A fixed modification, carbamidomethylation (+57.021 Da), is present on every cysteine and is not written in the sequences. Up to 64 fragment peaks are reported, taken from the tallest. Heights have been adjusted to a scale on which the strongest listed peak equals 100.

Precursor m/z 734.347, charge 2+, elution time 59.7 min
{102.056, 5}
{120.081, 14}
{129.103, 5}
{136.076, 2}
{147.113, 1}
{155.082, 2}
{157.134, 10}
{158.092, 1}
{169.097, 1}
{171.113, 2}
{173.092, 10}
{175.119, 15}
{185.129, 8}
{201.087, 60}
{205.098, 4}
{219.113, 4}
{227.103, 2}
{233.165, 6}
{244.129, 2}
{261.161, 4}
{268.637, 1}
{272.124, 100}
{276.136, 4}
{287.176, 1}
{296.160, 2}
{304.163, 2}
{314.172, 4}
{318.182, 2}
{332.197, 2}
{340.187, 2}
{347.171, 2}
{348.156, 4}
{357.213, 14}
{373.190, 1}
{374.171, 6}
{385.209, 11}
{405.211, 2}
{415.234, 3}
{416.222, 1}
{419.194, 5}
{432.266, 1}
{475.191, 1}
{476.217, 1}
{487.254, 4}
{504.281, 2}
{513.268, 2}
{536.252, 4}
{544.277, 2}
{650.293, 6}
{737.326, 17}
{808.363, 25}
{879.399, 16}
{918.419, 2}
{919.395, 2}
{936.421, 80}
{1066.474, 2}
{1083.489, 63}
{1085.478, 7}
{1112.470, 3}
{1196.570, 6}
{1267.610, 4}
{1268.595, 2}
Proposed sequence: AEALFGAASNMTER, probability 0.99
Mods: none | Matched intensity: 88% | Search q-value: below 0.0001 | Protein match: Aminopeptidase N (Pden_4053, A1B9C5) | Residues: 676-689 | Precursor neutral mass: 1466.679 Da
Labelled peaks: 175.119 = y(1), 304.163 = y(2), 405.211 = y(3), 536.252 = y(4), 650.293 = y(5), 737.326 = y(6), 808.363 = y(7), 879.399 = y(8), 936.421 = y(9), 1083.489 = y(10), 1196.570 = y(11), 1267.610 = y(12), 201.087 = b(2), 272.124 = b(3), 385.209 = b(4), 158.092 = y(1)-NH3, 918.419 = y(9)-H2O, 919.395 = y(9)-NH3, 173.092 = a(2), 244.129 = a(3), 357.213 = a(4), 157.134 = internal-AL-CO, 185.129 = internal-AL, 205.098 = internal-FG, 233.165 = internal-LF-CO, 261.161 = internal-LF, 276.136 = internal-FGA, 296.160 = internal-EAL-H2O, 314.172 = internal-EAL, 318.182 = internal-LFG, 332.197 = internal-ALF, 347.171 = internal-FGAA, 102.056 = Imm-E, 120.081 = Imm-F

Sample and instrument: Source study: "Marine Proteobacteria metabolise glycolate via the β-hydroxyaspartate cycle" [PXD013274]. Sampled organism(s): Paracoccus denitrificans PD1222. The sample: strain: PD1222; material: cells; time: mid-exponential phase; extract: SDS lysate, tryptic peptides (SP3). Enzymatic digestion was performed using trypsin. Acquisition instrument: Q Exactive.